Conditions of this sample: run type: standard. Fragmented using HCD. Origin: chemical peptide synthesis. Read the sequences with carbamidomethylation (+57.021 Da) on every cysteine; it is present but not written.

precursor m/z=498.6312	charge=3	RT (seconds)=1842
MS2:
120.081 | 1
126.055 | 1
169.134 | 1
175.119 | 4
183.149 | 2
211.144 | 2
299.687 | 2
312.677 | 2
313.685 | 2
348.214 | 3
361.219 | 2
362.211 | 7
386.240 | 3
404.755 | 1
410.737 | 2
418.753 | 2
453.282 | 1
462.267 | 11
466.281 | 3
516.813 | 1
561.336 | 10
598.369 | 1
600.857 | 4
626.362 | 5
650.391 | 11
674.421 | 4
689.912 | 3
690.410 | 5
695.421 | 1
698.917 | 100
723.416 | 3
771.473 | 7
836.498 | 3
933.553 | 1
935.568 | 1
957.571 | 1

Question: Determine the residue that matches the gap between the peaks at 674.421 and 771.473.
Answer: Observed 97.052, residue mass 97.053, matched to proline (P).

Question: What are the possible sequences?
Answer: PPVSRSVPLVTSVR
Estimated confidence: confident, 99%

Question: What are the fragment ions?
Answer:
m/z 175.119: y1
m/z 361.219: y3
m/z 462.267: y4
m/z 561.336: y5
m/z 674.421: y6
m/z 771.473: y7
m/z 386.240: y7++
m/z 957.571: y9
m/z 600.857: y11++
m/z 650.391: y12++
m/z 698.917: y13++
m/z 466.281: y13+++
m/z 312.677: b6++
m/z 723.416: b7
m/z 362.211: b7++
m/z 410.737: b8++
m/z 933.553: b9
m/z 516.813: b10++
m/z 689.912: y13-H2O++
m/z 690.410: y13-NH3++
m/z 695.421: a7
m/z 183.149: int PL-CO
m/z 211.144: int PL
m/z 626.362: int PVSRSV